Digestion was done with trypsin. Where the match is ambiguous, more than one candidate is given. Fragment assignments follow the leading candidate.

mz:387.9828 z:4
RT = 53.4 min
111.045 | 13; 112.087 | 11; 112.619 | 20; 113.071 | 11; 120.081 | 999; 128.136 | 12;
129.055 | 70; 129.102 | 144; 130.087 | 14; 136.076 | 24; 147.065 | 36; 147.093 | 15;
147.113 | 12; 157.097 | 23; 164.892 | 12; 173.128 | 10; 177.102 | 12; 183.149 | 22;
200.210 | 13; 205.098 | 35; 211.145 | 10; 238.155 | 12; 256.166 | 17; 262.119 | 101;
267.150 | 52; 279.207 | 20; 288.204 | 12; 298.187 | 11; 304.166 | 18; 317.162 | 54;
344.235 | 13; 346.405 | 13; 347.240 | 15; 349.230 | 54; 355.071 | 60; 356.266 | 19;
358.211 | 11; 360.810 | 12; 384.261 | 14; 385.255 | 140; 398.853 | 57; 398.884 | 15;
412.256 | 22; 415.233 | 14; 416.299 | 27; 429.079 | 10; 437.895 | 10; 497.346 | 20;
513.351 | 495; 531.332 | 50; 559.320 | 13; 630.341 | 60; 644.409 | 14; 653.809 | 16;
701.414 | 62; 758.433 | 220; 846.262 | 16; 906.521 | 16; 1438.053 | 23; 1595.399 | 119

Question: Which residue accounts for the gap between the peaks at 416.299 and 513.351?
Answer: It works out to 97.052, which fits proline (P) (residue mass 97.053).

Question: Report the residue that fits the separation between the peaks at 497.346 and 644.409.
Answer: The observed gap, 147.063, agrees with the residue mass of phenylalanine (F), 147.068.

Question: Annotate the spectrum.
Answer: R-17 immonium = 112.087; F immonium = 120.081; y_1-18 = 129.102; y_1-17 = 130.087; y_1 = 147.113; internal VG = 157.097; internal FG-28 = 177.102; internal PI-28 = 183.149; internal FG = 205.098; internal PI = 211.145; internal VGV = 256.166; internal FGG = 262.119; internal GVF = 304.166; internal KVGV = 384.261; y_3 = 416.299; b_5 = 497.346; y_4 = 513.351; b_6 = 644.409; y_6 = 701.414; y_7 = 758.433

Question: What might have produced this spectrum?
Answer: IKVGVFFGGMPIRK
Reliability: 99%
Alternatives: -

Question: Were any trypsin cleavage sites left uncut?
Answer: After K2 and R13; 2 in total.

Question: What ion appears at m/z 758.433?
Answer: Assignment for m/z 758.433: y_7, i.e. the last 7 residues (GGMPIRK), charge 1+.